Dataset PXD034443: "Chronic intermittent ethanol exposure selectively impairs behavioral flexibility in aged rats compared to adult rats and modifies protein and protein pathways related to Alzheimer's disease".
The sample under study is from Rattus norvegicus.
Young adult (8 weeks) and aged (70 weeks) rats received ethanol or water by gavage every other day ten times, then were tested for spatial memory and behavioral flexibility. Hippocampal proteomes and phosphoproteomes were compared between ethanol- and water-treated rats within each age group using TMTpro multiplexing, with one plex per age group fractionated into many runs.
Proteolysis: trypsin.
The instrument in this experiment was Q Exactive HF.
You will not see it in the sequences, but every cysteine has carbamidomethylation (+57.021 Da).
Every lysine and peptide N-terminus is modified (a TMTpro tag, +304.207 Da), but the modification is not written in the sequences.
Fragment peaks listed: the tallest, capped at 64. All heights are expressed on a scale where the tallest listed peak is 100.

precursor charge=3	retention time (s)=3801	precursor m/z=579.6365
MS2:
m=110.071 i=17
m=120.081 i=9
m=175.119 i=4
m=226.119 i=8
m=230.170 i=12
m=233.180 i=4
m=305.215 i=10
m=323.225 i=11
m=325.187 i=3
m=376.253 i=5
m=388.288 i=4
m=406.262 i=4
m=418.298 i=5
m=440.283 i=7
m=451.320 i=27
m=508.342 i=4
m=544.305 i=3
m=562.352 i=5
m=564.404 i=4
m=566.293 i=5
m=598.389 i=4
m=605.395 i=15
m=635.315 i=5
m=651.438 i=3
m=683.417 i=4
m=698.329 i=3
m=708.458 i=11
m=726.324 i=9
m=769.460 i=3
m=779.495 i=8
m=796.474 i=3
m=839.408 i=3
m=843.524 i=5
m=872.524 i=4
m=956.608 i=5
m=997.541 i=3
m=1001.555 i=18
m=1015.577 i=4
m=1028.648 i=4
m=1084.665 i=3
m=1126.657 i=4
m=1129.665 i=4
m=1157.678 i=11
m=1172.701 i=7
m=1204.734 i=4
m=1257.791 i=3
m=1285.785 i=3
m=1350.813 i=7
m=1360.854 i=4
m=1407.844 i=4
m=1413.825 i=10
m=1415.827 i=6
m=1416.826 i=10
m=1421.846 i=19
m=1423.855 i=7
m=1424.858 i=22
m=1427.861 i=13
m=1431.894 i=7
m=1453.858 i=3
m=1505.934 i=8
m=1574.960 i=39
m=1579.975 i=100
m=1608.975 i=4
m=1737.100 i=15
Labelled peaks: 451.32 is y1 +K | 598.39 is y2 +F | 769.46 is y4 +GN | 406.26 is b1 +T | 566.29 is b2 +C | 726.32 is b3 +C | 839.41 is b4 +L | 698.33 is a3 | 120.08 is F immonium | 305.22 is cleaved tag
Shortlist: {"TCCLEGNFK": "90%"}
Molecular formula: C62[13C]14H123N15[15N]4O22S2; Theoretical neutral mass: 1735.8883 Da; Precursor mass error: -0.3 ppm; Intensity explained: 13%; Cleavages seen: 7 of 8; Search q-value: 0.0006; From protein: Voltage-dependent calcium channel gamma-2 subunit (Cacng2, Q71RJ2); Residues: 66-74; Organism: Rattus norvegicus; Precursor neutral mass: 1735.888 Da; Order not shown by the fragments: G6-N7